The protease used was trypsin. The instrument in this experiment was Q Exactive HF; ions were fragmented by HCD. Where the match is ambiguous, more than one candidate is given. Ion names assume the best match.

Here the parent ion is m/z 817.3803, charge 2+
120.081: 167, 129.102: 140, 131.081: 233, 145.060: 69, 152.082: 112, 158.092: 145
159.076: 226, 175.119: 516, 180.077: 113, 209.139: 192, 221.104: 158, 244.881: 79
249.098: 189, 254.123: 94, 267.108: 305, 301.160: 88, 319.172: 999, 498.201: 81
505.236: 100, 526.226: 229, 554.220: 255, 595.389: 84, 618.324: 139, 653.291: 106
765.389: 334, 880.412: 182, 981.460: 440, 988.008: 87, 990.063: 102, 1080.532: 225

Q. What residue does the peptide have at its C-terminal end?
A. Arginine (R).

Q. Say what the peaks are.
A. 175.119 y1+ | 319.172 y3+ | 505.236 y5+ | 618.324 y6+ | 765.389 y7+ | 880.412 y8+ | 981.460 y9+ | 1080.532 y10+ | 159.076 b2+ | 554.220 b5+ | 653.291 b6+ | 158.092 y1-NH3+ | 301.160 y3-H2O+ | 131.081 a2+ | 526.226 a5+ | 145.060 internal GS | 249.098 internal EH-H2O | 267.108 internal EH | 120.081 imm F

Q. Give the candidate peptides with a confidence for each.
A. SAEEHVTDFIADGSR
Posterior probability: 99%
Lower-ranked matches: none found